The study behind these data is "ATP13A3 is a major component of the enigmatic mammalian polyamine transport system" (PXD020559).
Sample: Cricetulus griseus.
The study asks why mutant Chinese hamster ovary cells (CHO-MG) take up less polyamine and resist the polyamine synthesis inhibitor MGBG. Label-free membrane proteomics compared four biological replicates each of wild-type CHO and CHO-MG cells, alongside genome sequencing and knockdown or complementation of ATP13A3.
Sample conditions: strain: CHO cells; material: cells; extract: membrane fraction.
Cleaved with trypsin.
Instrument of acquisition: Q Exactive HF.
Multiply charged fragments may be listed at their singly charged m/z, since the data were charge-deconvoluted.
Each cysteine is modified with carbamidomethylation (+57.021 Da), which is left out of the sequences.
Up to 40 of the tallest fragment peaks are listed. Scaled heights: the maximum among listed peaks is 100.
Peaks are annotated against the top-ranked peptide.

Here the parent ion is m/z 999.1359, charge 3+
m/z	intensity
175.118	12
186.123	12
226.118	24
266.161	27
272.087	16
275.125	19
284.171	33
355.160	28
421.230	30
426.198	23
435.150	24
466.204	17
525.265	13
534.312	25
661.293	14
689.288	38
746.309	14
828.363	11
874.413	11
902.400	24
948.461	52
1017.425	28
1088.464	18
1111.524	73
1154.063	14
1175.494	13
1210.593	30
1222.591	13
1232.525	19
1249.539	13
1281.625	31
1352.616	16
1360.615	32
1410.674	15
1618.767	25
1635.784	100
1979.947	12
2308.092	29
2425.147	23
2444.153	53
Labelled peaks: 284.17 -> y2 +HK, 421.23 -> y3 +H, 534.31 -> y4 +I, 948.46 -> y8, 1111.52 -> y9 +Y, 1210.59 -> y10 +V, 1281.63 -> y11 +A, 1410.67 -> y12 +E, 1635.78 -> y14 +PQ, 1154.06 -> y22²⁺, 2444.15 -> y23 +H, 1222.59 -> y23²⁺, 689.29 -> b6, 746.31 -> b7 +G, 902.40 -> b9 +GV, 1017.43 -> b10 +D, 1088.46 -> b11 +A, 1175.49 -> b12 +S, 1232.53 -> b13 +G, 1360.62 -> b14 +K, 266.16 -> y2-H2O, 874.41 -> y7-NH3, 1618.77 -> y14-NH3, 272.09 -> b3-H2O, 435.15 -> b4-H2O, 661.29 -> a6, 186.12 -> internal GK, 226.12 -> internal PQ, 275.13 -> internal HH, 355.16 -> internal PQE, 426.20 -> internal PQEA, 525.27 -> internal PQEAV
Sequence: N[Deamidated]SSYVHGGVDASGKPQEAVYGQNDIHHK
Confidence in the match: 98%
Alternative assignments: none found
Modified residues: deamidation on N1
Formula: C128H191N39O45
Precursor error: +0.1 ppm
Intensity explained: 87%
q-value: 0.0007
Order taken from the database: N1-V5, G8-V9, P15-Q16, G21-D24, H27-K28